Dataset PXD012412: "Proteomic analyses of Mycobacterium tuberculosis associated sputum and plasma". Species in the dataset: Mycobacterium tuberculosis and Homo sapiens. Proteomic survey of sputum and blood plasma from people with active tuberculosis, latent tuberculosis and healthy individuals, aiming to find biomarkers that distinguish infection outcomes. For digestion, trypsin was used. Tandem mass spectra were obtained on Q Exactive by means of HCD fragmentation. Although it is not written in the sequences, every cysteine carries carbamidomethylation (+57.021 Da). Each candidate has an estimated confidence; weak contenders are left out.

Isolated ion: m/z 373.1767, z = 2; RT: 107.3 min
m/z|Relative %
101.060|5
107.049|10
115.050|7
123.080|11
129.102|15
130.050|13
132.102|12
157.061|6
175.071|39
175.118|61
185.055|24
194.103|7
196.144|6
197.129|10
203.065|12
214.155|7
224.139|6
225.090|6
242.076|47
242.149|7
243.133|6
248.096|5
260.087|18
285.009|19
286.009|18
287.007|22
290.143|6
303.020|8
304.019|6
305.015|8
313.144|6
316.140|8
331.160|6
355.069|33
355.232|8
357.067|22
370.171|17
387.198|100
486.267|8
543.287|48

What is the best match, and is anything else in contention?
1) DSGVPDR: 99%

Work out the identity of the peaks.
175.12 = y1+ | 290.14 = y2+ | 387.20 = y3+ | 486.27 = y4+ | 543.29 = y5+ | 203.07 = b2+ | 260.09 = b3+ | 370.17 = y3-NH3+ | 185.06 = b2-H2O+ | 242.08 = b3-H2O+ | 175.07 = a2+ | 197.13 = VP internal

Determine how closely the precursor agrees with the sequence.
By calculation the m/z is 373.1774, which means an error of -1.9 ppm.

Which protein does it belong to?
Immunoglobulin kappa variable 2D-30 (IGKV2D-30, A0A075B6S6, Homo sapiens), residues 80 to 86; it is shared, with other genes numbering 1.

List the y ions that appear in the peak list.
y1, y2, y3, y4 and y5.

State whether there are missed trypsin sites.
None were missed.